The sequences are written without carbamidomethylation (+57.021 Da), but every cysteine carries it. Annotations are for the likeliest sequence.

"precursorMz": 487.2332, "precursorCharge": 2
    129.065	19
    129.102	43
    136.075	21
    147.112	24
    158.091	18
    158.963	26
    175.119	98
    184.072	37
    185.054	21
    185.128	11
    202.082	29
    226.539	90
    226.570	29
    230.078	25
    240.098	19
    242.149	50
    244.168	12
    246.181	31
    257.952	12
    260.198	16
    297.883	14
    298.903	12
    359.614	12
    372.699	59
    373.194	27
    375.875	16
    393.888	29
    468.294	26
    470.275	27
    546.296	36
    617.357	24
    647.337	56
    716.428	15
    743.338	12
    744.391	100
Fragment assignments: {"y1": 175.12, "y5": 647.34, "y6": 744.39, "y6 2+": 372.70, "b2": 230.08, "y1-NH3": 158.09, "a2": 202.08}
Peptide matches:
1. NDPTEIER	0.95
Modified residues: none
Elemental formula: C39H64N12O17
Precursor error: +0.6 ppm
Protein match: Glucose-methanol-choline oxidoreductase N-terminal domain-containing protein (FOMPIDRAFT_1031171, S8E243)
Position in protein: 331-338
Precursor neutral mass: 972.452 Da
Residues whose order the peaks leave open: N1-D2, T4-E7

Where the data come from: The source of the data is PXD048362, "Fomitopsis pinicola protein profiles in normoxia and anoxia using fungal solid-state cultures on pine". The sample originates from Fomitopsis pinicola. Proteins were cut into peptides with trypsin. Spectra were acquired on Orbitrap Exploris 480.